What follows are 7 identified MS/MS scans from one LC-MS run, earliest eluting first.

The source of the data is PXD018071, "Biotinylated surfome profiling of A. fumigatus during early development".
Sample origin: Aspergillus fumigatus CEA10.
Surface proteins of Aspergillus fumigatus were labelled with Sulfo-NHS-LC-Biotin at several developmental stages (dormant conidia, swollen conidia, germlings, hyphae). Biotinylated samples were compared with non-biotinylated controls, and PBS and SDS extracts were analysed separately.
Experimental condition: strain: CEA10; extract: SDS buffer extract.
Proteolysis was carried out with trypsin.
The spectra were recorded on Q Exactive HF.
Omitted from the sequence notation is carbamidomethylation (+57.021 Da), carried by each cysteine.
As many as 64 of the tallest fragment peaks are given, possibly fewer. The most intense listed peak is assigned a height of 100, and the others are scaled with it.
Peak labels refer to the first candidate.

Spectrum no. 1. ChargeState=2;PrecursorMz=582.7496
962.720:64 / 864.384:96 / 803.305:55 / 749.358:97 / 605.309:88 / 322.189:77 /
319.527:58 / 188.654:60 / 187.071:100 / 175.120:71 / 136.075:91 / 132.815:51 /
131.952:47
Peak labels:
175.120 y1
187.071 internal GE
322.189 y2
605.309 y5
749.358 y7
864.384 y8
Candidates, best first:
- GGGEDGSGPEFR, probability 0.90
Bonds covered: 5 of 11
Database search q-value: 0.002

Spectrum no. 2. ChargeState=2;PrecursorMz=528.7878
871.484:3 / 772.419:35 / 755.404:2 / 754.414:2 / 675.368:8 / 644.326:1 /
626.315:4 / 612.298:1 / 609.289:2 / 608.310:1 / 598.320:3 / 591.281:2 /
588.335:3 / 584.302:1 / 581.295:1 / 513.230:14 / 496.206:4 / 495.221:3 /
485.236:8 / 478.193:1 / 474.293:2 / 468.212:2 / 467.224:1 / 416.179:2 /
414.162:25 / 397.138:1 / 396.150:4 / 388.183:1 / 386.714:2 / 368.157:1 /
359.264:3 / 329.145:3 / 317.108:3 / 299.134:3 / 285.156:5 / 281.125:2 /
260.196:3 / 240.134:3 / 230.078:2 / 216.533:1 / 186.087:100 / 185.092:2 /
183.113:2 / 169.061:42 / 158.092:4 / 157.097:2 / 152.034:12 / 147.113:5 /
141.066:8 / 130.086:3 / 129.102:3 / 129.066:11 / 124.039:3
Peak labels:
129.102 y1-H2O
130.086 y1-NH3
147.113 y1
157.097 internal PS-CO
158.092 a2
169.061 b2-NH3
185.092 internal PS
186.087 b2
230.078 internal ND
260.196 y2
281.125 internal PSN-H2O
285.156 b3
299.134 internal PSN
317.108 internal SND
329.145 internal NDV
359.264 y3
386.714 y7^2
414.162 internal PSND
416.179 internal SNDV
474.293 y4
513.230 internal PSNDV
588.335 y5
626.315 internal PSNDVL
675.368 y6
754.414 y7-H2O
772.419 y7
871.484 y8
Candidates, best first:
- GQVPSNDVLK, probability 0.99
Bonds covered: 8 of 9
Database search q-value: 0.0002

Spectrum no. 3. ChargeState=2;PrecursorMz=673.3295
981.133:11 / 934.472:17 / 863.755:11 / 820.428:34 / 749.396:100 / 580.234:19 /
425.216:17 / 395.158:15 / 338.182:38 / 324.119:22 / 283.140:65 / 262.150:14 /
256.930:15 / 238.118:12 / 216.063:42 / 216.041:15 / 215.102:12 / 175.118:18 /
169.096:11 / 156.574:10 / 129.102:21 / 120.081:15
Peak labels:
169.096 internal PA
175.118 y1
262.150 y2
283.140 internal PAN
324.119 b3-NH3
395.158 b4-NH3
425.216 y3
580.234 b6-NH3
749.396 y6
820.428 y7
934.472 y8
Candidates, best first:
- QDPANAPNIYSR, probability 0.99
Bonds covered: 6 of 11
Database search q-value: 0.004

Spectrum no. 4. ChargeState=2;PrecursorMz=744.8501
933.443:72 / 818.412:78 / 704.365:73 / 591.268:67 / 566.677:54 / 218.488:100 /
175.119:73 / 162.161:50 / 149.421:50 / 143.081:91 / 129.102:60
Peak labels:
143.081 b2
175.119 y1
591.268 y5
704.365 y6
818.412 y7
933.443 y8
Candidates, best first:
- AAAGGDLDNLSEEAR, probability 0.90
Bonds covered: 6 of 14
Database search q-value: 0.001

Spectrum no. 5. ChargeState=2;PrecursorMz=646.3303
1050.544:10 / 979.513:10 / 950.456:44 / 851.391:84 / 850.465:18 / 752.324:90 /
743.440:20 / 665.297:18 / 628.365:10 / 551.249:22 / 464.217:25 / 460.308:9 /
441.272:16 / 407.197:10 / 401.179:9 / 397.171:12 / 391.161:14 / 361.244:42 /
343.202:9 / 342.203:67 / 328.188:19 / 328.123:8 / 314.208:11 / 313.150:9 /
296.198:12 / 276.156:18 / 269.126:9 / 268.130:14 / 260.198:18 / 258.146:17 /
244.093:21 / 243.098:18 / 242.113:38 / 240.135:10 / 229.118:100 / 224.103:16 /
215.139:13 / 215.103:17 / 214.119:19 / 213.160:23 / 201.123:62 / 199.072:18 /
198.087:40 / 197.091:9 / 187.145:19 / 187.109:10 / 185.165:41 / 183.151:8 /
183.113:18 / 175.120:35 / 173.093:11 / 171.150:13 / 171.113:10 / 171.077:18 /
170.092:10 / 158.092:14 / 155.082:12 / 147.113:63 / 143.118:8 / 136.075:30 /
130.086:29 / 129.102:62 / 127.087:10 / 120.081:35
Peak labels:
129.102 y1-H2O
130.086 y1-NH3
147.113 y1
185.165 internal IV-CO
187.109 internal VS
201.123 a2
213.160 internal IV
229.118 b2
258.146 y2-H2O
276.156 y2
314.208 a3
328.188 internal DIV
342.203 b3
407.197 y3
441.272 b4
464.217 y4
551.249 y5
665.297 y6
752.324 y7
851.391 y8
950.456 y9
Candidates, best first:
- LDIVVSNSGMEK, probability 0.99
Bonds covered: 10 of 11
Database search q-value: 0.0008

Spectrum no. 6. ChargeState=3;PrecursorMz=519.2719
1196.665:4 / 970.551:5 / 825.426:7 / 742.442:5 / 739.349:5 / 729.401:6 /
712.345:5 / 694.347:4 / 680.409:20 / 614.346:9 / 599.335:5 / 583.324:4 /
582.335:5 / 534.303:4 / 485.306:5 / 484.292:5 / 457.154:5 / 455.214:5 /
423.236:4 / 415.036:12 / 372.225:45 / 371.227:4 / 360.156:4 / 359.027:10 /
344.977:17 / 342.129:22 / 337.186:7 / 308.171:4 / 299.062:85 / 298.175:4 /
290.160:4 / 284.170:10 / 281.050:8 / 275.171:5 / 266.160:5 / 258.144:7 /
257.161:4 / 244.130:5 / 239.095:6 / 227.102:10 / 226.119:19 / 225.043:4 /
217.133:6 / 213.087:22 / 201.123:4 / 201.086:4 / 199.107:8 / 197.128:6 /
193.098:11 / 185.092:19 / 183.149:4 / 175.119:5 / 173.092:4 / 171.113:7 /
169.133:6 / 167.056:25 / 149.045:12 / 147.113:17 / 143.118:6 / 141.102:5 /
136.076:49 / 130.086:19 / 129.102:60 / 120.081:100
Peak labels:
120.081 Imm-F
129.102 y1-H2O
130.086 y1-NH3
147.113 y1
217.133 a2
257.161 y2-H2O
258.144 y2-NH3
275.171 y2
342.129 internal DPE
360.156 b3
371.227 internal LKE
372.225 y3
455.214 internal PEDL
457.154 internal DPED
485.306 y4
614.346 y5
712.345 internal PEDLKE
742.442 y6
970.551 y8
1196.665 y10
Candidates, best first:
- FPDPEDLKEIPQK, probability 0.99
Bonds covered: 8 of 12
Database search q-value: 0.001

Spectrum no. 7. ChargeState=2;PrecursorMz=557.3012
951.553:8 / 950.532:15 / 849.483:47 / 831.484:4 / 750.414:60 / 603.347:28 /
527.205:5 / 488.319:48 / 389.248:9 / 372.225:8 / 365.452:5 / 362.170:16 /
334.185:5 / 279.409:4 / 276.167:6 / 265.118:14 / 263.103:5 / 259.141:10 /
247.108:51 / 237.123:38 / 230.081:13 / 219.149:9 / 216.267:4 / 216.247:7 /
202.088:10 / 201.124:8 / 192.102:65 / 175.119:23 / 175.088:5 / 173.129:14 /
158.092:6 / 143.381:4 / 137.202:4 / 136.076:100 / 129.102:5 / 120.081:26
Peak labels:
120.081 Imm-F
136.076 Imm-Y
158.092 y1-NH3
173.129 internal TV-CO
175.119 y1
201.124 internal TV
237.123 a2
247.108 b2-H2O
259.141 y2-NH3
263.103 internal FD
265.118 b2
276.167 y2
362.170 internal VFD
372.225 y3-NH3
389.248 y3
488.319 y4
603.347 y5
750.414 y6
849.483 y7
950.532 y8
Candidates, best first:
- YTVFDVLTR, probability 0.99
Bonds covered: 8 of 8
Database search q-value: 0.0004